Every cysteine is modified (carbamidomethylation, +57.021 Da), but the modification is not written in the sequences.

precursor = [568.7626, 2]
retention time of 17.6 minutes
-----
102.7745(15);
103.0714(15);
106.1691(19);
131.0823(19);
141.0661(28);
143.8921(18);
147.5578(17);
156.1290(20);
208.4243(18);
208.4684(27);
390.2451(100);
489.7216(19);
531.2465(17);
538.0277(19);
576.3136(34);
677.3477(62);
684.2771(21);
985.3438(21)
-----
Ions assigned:
y3: 390.2451
y5: 576.3136
y6: 677.3477
y9^2: 489.7216
y10-H2O^2: 531.2465
b2-H2O: 141.0661
a2: 131.0823
Assignment: GTDDATADSRK
Confidence in the match: 90%
PTMs: none; Calculated monoisotopic mass: 1135.5105 Da; Explained intensity: 57%; Protein: Dipeptidyl peptidase 4 (DPP4, P27487); Species: Homo sapiens

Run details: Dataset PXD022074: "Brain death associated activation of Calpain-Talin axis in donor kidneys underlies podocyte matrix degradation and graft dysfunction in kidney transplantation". The sample under study is from Homo sapiens. Recorded for this sample: run type: fraction series; material: kidney cortex biopsy, pooled; fraction: gel slice 04. Digestion enzyme: trypsin. The measurements were made on Q Exactive HF.